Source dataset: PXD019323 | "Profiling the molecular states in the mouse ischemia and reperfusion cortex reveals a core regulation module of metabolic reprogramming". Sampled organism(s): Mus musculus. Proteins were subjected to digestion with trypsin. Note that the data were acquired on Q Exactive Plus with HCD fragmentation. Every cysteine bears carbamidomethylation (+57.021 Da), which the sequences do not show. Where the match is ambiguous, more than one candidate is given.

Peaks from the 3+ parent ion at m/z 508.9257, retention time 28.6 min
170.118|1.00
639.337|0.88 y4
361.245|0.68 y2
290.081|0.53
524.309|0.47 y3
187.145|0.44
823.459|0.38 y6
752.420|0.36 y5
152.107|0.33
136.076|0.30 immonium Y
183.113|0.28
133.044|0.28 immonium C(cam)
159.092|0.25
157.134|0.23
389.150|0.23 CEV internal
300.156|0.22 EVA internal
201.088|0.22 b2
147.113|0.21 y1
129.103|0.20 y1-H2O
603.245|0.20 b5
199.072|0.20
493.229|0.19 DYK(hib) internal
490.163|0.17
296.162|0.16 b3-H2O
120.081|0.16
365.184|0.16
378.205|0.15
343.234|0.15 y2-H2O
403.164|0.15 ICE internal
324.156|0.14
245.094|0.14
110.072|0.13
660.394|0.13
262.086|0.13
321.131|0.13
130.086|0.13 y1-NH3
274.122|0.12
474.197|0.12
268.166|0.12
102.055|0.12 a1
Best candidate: EAICEVALDYK(hib)K
Confidence: 0.90
Precursor mass error: +0.7 ppm
Backbone bonds with an ion: 8 of 11
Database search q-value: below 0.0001
Protein: Spectrin beta chain, non-erythrocytic 1 (Sptbn1, Q62261)
Residues: 2258-2269
Measured neutral mass: 1523.755 Da